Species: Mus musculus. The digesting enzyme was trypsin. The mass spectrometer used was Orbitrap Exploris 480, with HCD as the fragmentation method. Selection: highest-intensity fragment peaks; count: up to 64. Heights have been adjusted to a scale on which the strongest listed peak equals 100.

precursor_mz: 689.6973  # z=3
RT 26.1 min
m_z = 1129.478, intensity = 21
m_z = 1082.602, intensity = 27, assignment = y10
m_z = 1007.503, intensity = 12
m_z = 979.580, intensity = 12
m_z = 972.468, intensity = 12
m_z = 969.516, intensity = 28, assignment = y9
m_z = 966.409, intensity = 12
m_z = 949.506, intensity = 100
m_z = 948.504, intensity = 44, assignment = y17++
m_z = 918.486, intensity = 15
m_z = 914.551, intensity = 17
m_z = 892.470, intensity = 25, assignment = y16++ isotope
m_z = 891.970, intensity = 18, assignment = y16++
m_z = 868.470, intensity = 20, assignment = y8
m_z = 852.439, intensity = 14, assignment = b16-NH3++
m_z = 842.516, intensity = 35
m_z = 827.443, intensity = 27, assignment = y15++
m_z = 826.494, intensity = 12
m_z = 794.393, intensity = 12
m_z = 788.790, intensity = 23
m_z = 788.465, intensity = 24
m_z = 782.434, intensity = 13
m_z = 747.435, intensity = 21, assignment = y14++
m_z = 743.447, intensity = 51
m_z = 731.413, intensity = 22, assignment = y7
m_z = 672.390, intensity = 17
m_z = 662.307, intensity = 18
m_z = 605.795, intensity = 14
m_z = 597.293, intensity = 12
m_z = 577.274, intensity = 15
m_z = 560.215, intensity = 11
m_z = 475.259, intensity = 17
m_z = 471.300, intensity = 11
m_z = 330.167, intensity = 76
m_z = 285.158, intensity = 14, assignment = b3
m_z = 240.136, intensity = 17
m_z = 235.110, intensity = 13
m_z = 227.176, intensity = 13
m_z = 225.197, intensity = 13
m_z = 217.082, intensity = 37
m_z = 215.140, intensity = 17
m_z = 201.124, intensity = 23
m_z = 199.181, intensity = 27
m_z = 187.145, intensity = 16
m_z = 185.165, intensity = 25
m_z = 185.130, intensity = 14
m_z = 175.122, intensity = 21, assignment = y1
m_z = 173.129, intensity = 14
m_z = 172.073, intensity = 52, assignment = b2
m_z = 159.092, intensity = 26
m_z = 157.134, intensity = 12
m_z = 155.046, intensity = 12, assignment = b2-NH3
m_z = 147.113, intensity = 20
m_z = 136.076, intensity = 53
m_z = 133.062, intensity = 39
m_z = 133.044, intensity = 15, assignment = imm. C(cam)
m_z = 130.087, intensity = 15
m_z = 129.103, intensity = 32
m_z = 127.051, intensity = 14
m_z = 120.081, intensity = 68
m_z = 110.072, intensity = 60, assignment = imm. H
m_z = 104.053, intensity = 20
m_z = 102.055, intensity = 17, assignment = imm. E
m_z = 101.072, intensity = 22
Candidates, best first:
* GNLEC(cam)LNAILTHGIDVATR (99%)
Chemical formula: C87H147N27O29S
Share of listed intensity explained: 28%
Cleavages seen: 9 of 18
Source protein: Uveal autoantigen with coiled-coil domains and ankyrin repeats (Uaca, Q8CGB3)
Position in protein: 81-99
Taxon: Mus musculus